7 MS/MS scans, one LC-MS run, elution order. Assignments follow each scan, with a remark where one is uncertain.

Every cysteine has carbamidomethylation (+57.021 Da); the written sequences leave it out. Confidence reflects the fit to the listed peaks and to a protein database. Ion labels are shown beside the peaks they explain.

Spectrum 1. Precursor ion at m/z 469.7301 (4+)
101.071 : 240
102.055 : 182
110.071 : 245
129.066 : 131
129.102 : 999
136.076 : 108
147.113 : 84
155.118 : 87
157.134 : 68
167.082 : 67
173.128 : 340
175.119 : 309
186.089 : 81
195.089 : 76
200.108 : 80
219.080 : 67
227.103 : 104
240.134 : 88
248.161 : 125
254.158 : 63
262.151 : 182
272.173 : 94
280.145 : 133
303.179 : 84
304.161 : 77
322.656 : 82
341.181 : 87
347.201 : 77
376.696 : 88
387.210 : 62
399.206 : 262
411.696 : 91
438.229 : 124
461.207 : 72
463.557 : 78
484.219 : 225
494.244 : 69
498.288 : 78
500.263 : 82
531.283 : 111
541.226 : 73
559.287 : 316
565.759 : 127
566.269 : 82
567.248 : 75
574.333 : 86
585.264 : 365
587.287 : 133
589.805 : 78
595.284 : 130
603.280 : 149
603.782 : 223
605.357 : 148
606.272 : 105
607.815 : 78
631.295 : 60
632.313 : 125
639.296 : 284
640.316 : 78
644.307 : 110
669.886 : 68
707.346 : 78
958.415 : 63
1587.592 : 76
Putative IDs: none found
Neutral mass: 1874.891 Da

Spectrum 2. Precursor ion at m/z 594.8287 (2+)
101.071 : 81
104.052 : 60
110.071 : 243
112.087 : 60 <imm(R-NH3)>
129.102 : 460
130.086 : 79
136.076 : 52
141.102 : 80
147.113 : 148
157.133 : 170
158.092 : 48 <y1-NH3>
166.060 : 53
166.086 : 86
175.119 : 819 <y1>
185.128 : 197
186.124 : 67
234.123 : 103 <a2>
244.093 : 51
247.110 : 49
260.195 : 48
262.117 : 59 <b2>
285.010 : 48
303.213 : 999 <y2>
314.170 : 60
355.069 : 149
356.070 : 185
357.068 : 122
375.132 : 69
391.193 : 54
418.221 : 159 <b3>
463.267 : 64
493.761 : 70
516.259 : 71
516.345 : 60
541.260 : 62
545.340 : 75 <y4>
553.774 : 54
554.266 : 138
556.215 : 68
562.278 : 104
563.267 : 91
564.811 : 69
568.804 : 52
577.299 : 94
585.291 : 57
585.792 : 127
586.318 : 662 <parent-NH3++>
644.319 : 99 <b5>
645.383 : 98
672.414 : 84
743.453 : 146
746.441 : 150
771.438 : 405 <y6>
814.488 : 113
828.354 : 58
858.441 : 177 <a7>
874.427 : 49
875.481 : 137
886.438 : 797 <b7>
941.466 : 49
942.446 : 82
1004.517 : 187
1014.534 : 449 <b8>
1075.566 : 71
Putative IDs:
- NFRPEIEKR, tentative, 60%
Neutral mass: 1187.643 Da

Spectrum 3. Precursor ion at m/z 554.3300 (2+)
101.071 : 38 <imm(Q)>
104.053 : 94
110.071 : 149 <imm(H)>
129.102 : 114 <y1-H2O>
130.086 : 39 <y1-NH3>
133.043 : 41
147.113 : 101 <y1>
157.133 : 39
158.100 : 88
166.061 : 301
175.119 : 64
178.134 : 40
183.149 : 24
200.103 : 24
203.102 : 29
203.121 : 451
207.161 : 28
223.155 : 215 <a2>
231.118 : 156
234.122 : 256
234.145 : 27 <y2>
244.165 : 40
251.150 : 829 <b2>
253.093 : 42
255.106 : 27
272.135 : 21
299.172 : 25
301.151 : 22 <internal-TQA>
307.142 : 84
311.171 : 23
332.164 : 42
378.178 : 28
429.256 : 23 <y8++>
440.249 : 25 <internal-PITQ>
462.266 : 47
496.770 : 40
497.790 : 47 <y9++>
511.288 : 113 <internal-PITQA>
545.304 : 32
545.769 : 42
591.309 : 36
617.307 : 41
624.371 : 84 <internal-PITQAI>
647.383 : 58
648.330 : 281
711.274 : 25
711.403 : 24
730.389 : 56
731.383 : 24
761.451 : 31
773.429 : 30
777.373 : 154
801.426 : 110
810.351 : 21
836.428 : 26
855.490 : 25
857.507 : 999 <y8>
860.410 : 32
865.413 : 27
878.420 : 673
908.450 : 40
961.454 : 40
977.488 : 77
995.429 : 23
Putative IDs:
- LHPITQAISK, fair, 70%
Neutral mass: 1106.645 Da
Likely also present: MVTEGESSLR, charge 2, m/z 554.77; its peaks: y1 175.119, b3 332.164, y4 462.266, y5 591.309, y6 648.330, y7 777.373, y8 878.420, y9 977.488

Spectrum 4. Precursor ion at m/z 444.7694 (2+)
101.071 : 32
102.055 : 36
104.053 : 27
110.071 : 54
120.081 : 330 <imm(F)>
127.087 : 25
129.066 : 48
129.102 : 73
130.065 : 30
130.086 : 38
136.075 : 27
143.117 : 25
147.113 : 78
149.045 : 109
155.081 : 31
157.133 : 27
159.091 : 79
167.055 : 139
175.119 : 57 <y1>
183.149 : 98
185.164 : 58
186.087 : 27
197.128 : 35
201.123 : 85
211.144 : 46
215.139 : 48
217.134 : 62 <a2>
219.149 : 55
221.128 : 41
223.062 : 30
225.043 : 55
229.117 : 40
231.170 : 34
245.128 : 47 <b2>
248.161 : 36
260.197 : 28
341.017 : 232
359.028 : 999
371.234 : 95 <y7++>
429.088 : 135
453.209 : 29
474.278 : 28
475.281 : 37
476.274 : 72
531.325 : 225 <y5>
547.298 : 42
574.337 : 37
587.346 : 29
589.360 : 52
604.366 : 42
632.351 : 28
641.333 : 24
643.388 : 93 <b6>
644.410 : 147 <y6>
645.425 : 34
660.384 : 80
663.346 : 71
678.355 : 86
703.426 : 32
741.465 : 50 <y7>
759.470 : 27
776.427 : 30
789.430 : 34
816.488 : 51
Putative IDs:
- FPISVVAR, fair, 80%
Neutral mass: 887.524 Da

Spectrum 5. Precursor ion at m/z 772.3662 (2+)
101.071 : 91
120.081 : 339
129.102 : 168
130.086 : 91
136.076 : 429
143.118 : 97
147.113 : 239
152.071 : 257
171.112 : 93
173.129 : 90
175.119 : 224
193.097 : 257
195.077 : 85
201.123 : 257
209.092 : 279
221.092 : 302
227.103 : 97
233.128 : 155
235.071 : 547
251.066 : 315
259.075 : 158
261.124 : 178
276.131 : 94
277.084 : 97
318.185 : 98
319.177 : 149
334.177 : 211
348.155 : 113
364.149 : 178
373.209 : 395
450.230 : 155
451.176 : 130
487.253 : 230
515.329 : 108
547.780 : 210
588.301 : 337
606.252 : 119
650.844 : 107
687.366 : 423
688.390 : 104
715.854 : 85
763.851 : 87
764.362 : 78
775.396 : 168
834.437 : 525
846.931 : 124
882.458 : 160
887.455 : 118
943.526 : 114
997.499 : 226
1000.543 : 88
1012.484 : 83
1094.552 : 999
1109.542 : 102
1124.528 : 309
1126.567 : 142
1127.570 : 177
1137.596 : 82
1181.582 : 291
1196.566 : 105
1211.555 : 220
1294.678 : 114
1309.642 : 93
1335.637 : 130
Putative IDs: unassigned
Neutral mass: 1542.718 Da

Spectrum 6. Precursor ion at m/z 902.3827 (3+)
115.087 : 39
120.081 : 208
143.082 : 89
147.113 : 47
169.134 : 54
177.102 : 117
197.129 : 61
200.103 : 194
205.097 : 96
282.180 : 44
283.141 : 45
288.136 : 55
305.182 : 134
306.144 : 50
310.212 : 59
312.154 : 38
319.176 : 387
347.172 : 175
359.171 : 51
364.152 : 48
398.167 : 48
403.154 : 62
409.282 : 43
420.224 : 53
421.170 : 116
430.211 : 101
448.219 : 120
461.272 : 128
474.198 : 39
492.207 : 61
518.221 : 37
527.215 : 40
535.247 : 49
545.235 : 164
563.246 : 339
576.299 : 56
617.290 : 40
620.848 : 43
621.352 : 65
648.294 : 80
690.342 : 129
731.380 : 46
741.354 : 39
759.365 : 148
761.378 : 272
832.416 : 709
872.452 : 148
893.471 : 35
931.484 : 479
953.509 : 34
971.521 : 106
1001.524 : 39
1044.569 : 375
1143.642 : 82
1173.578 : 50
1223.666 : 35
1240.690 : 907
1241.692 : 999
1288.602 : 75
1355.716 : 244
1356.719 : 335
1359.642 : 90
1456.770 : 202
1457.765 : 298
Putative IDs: unidentified
Neutral mass: 2704.126 Da
Some peaks fit a peptide that may have been co-isolated: AAGFTDPVLVAANDGVGTK, charge 2, m/z 901.97; its peaks: b2 143.082, y1 147.113, b3 200.103, y3 305.182, b4 347.172, b5 448.219, y5 461.272, b6 563.246, y6 576.299, y7 690.342, b8 759.365, y8 761.378, y9 832.416, b9 872.452, y10 931.484, b10 971.521, y11 1044.569, y12 1143.642, y13 1240.690, y14 1355.716, y15 1456.770

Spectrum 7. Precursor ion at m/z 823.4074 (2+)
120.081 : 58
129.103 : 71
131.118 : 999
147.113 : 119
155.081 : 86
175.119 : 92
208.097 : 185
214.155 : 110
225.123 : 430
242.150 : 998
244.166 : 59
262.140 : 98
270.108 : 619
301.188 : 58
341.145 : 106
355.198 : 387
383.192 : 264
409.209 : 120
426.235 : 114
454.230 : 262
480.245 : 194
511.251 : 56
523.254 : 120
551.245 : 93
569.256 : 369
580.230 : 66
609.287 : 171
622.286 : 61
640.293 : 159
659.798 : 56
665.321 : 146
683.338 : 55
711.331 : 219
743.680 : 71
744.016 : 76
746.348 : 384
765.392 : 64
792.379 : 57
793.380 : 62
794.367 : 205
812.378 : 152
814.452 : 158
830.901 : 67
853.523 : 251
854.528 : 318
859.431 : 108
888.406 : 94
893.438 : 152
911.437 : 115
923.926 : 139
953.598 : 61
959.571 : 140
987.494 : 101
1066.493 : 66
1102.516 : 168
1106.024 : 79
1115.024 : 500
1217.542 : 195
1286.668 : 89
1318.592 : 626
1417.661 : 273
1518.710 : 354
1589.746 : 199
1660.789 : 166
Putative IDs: unidentified
Neutral mass: 1644.800 Da
Some peaks fit a peptide that may have been co-isolated: LQPGDIADAATVTDDQIHEAFDK, charge 3, m/z 824.06; its peaks: y1 147.113, b2 242.150, y2 262.140, y3 409.209, y4 480.245, b5 511.251, y5 609.287, y6 746.348, y7 859.431, y8 987.494, y9 1102.516, y10 1217.542, y11 1318.592, y12 1417.661, y13 1518.710, y14 1589.746, y15 1660.789

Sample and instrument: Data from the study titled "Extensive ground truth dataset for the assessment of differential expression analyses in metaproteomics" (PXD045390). enzyme=trypsin. Instrument used: Orbitrap Exploris 480. Fragmentation used: HCD.